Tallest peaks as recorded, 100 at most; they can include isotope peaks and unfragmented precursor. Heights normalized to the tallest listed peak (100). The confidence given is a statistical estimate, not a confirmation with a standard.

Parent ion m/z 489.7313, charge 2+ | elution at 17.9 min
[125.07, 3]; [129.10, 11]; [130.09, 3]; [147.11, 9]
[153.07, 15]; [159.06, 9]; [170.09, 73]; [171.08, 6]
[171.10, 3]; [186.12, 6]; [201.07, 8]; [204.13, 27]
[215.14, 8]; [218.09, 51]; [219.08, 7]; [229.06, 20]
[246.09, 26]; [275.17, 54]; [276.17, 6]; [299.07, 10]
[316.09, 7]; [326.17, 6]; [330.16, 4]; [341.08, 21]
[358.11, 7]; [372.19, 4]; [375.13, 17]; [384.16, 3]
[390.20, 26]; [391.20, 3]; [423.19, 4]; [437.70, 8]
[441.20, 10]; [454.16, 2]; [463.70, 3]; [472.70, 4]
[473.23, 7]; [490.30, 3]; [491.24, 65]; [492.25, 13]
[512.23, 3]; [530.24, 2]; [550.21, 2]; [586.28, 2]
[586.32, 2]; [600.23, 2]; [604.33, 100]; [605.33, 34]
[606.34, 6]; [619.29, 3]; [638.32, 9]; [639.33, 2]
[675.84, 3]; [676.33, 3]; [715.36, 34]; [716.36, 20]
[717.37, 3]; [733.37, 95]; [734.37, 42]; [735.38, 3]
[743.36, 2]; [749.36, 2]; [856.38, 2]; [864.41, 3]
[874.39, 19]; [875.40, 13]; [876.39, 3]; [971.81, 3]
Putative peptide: NMELTDAGK
Estimated probability: 0.99
Formula: C39H67N11O16S
Theoretical neutral mass: 977.4488 Da
Precursor error: -0.8 ppm
Matched intensity: 64%
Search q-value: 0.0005
Measured neutral mass: 977.448 Da
Order taken from the database: L4-T5
Peaks accounted for: y_1 (147.11); y_2 (204.13); y_3 (275.17); y_4 (390.20); y_6 (604.33); y_7 (733.37); y_8 (864.41); b_2 (246.09); b_3 (375.13); y_1-18 (129.10); y_1-17 (130.09); y_2-18 (186.12); y_4-18 (372.19); y_5-18 (473.23); y_6-18 (586.32); y_7-18 (715.36); b_2-17 (229.06); b_3-17 (358.11); a_2 (218.09); internal LT (215.14); internal LTD (330.16); y_3 M+1 (276.17); y_4 M+1 (391.20); y_6 M+1 (605.33); y_6 M+2 (606.34); y_7-18 M+1 (716.36); y_7-18 M+2 (717.37); y_7 M+1 (734.37); y_7 M+2 (735.38)

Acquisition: Taxonomy: Spironucleus salmonicida. The study looks at the endocytic system of Giardia lamblia and related metamonads, including clathrin heavy chain (CHC) and light chain across lineages. For Spironucleus salmonicida, HA-tagged CHC interactors were identified by native (non-cross-linked) co-immunoprecipitation, with co-IPs from non-transgenic wild-type parasites as controls. Conditions of this sample: extract: native anti-HA co-immunoprecipitation eluate. The digesting enzyme was trypsin. The mass spectrometer was Orbitrap Fusion Lumos.